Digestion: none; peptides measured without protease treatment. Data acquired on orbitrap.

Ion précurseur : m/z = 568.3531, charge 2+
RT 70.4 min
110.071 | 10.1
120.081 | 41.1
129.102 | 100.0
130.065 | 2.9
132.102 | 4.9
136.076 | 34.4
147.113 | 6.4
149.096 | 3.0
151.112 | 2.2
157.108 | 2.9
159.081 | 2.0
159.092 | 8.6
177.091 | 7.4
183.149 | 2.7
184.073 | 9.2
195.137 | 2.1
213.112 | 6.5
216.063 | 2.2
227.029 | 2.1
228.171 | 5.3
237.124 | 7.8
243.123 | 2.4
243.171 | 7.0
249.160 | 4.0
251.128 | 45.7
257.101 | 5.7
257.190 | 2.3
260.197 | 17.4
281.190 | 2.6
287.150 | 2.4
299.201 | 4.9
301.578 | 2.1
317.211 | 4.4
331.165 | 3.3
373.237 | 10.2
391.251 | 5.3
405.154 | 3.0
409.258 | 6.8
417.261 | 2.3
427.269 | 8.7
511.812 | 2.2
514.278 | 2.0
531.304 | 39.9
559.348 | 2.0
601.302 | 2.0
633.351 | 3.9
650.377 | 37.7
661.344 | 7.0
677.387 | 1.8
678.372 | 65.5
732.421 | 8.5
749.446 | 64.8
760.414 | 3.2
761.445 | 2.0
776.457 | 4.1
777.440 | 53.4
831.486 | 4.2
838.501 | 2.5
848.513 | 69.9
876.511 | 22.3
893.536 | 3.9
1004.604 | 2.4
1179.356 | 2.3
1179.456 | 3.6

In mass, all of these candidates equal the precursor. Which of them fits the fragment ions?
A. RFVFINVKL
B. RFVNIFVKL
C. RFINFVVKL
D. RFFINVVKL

Answer: C, RFINFVVKL.

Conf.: almost certain
Peak identities: 120.081 is immonium F; 132.102 is y1; 243.171 is y2-NH3; 260.197 is y2; 287.150 is b2-NH3; 417.261 is b3; 514.278 is b4-NH3; 531.304 is b4; 559.348 is precursor-H2O(2+); 650.377 is a5; 661.344 is b5-NH3; 678.372 is b5; 749.446 is a6; 760.414 is b6-NH3; 777.440 is b6; 848.513 is a7; 876.511 is b7; 1004.604 is b8